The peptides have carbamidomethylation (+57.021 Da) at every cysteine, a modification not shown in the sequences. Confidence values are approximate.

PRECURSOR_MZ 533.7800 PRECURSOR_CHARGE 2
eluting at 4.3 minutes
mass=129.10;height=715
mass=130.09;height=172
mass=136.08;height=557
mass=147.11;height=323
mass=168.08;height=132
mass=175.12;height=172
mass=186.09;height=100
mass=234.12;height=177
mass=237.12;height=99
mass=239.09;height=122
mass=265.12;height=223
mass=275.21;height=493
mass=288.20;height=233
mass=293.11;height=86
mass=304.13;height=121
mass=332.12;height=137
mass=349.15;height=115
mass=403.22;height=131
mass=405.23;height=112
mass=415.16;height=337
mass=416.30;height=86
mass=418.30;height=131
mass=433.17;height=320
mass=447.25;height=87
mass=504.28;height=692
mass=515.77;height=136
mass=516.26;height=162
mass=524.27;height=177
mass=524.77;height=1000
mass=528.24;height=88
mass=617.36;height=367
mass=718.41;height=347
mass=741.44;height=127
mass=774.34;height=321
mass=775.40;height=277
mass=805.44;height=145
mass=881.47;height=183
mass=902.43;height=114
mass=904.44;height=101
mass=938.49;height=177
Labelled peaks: y1 147.11, y2 275.21, y4 447.25, y5 504.28, y6 617.36, y7 718.41, y8 881.47, y9 938.49, b2 186.09, b3 349.15, y1-H2O 129.10, y1-NH3 130.09, b2-H2O 168.08, b3-NH3 332.12, b4-NH3 433.17, b8-H2O 774.34, b9-H2O 902.43, precursor-H2O(2+) 524.77, int YT-CO 237.12, int YT 265.12, Imm-Y 136.08
Match: QGYTLGGDKK - 99%
Theoretical neutral mass: 1065.5455 Da | Share of listed intensity explained: 70% | Cleavages seen: 8 of 9 | Observed mass: 1065.545 Da | Residues the ladder does not order: G7-D8

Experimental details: The protein sample was treated with trypsin for digestion. The data were collected using HCD fragmentation.